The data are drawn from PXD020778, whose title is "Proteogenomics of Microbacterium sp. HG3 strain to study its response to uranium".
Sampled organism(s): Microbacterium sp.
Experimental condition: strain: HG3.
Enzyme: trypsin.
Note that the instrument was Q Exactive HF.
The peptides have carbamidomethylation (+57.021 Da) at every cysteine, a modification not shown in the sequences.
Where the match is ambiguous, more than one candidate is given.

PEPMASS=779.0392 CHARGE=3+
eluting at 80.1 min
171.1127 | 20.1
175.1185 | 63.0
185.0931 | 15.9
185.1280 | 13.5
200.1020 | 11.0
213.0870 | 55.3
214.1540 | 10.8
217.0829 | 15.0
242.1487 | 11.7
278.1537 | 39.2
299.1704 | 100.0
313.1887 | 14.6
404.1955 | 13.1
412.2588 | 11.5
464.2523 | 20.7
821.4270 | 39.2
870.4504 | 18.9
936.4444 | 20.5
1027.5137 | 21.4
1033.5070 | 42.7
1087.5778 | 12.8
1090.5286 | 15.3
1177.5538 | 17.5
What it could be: {"VAQLPDFGAGAMSGPDGGSGVSVMK": 0.90}
Formula: C99H159N27O34S2
Calculated mass: 2334.0984 Da
Matched intensity: 77%
Bond coverage: 11 of 24
Residues whose order the peaks leave open: V1-A2, P5-A11, G17-V21, S22-V23, M24-K25
What each peak is:
m/z 171.1127: b2
m/z 185.0931: int. PD-CO
m/z 200.1020: int. AQ
m/z 213.0870: int. PD
m/z 214.1540: int. QL-CO
m/z 242.1487: int. QL
m/z 278.1537: y2
m/z 299.1704: b3
m/z 313.1887: int. AQL
m/z 412.2588: b4
m/z 464.2523: y4
m/z 821.4270: y9
m/z 936.4444: y10
m/z 1027.5137: b11
m/z 1033.5070: y11
m/z 1090.5286: y12
m/z 1177.5538: y13